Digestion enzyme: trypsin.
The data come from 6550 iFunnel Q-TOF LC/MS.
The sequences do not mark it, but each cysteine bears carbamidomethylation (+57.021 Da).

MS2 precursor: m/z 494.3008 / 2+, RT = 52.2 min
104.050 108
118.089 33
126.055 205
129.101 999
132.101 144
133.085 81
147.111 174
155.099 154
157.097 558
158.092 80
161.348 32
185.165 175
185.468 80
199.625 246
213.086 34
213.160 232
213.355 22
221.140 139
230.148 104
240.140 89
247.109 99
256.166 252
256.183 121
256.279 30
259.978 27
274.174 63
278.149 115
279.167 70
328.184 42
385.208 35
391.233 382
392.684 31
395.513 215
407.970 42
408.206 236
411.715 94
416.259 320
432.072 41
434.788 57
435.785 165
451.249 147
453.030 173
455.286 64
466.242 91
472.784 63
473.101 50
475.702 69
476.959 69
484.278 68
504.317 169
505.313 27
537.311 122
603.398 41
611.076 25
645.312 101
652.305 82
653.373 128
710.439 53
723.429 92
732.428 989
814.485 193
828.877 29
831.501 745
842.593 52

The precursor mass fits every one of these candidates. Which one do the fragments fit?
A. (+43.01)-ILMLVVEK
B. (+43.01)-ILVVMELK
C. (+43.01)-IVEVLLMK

C - (+43.01)-IVEVLLMK. Matched ions (b and y): 4 for A, 4 for B and 13 for C.

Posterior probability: 90%
Marked peaks: a1 129.101; y6 732.428; y7 831.501; b1 157.097; y3 391.233; y7++ 416.259; b2 256.166; internal VL 213.160; y7-NH3 814.485; internal VL-CO 185.165; y1 147.111; y4 504.317; y2 278.149; Imm-M 104.050; b4 484.278; internal EVLL 455.286; b6 710.439; internal VEV 328.184; y5 603.398; b3 385.208